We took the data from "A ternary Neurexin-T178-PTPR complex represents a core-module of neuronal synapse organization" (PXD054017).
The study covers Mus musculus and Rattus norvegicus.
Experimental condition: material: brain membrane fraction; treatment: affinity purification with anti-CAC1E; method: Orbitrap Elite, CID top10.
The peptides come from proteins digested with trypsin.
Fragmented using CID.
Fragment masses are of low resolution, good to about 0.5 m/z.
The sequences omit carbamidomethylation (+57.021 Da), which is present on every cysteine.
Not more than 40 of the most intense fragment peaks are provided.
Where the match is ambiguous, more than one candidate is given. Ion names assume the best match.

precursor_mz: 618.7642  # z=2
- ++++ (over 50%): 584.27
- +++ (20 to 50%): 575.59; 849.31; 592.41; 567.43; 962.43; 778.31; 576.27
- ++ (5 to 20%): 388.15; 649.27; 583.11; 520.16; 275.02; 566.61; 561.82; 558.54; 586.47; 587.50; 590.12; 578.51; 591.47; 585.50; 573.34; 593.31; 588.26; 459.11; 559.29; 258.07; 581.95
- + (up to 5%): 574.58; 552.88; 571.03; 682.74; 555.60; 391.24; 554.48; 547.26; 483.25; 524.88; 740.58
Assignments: 391.24 -> y3, 520.16 -> y4, 649.27 -> y5, 778.31 -> y6, 849.31 -> y7, 962.43 -> y8, 561.82 -> y9^2, 275.02 -> b2, 388.15 -> b3, 459.11 -> b4, 588.26 -> b5, 258.07 -> b2-NH3
Rank 1: NCLAEEEESR, 0.99
Mods: only the fixed ones; Calculated monoisotopic mass: 1235.5088 Da; Precursor mass error: +4.1 ppm; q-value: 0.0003